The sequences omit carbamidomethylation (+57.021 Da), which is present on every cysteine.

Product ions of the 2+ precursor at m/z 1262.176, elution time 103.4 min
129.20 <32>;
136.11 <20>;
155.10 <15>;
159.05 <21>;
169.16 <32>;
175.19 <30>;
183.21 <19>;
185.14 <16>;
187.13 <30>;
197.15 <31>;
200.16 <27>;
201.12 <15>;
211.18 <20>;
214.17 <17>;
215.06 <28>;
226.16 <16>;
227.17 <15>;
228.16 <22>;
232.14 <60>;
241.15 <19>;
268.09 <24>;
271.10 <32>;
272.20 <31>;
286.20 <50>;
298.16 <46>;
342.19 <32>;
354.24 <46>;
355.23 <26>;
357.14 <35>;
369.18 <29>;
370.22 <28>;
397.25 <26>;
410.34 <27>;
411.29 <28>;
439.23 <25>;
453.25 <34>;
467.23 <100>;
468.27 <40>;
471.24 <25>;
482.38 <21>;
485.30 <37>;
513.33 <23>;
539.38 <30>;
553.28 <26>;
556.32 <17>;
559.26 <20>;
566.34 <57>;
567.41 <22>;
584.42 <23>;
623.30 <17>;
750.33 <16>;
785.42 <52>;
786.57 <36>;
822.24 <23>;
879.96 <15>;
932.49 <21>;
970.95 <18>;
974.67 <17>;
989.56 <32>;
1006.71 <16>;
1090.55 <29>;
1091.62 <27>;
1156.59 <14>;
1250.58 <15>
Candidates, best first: {"TIAAAGVPVTPVEQVTGFPEVLDGR": 0.99}
Calculated monoisotopic mass: 2522.3381 Da | Share of listed intensity explained: 45% | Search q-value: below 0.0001 | Protein: Bifunctional purine biosynthesis protein PurH (purH, I7GFE4) | Taxon: Mycolicibacterium smegmatis | Observed mass: 2522.337 Da | Residues whose order the peaks leave open: T1-I2, A5-G6, P8-T10, P11-V15, P19-E20, V21-D23
Peak assignments: 175.19 (y1), 232.14 (y2), 559.26 (y5), 785.42 (y7), 932.49 (y8), 989.56 (y9), 1090.55 (y10), 822.24 (y15++), 215.06 (b2), 286.20 (b3), 357.14 (b4), 485.30 (b6), 584.42 (b7), 214.17 (y2-H2O), 197.15 (b2-H2O), 268.09 (b3-H2O), 410.34 (b5-H2O), 467.23 (b6-H2O), 566.34 (b7-H2O), 187.13 (a2), 556.32 (a7), 468.27 (b6-H2O M+1), 567.41 (b7-H2O M+1)

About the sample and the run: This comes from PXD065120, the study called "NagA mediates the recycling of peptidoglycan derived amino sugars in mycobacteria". Sample organism: Mycolicibacterium smegmatis. Recorded for this sample: material: whole cells; medium: Middlebrook 7H9; time: mid-exponential phase (OD600 0.8); genotype: wild type. For digestion, trypsin was used. Data acquired on Orbitrap Fusion. Fragment tolerance: 0.5 m/z.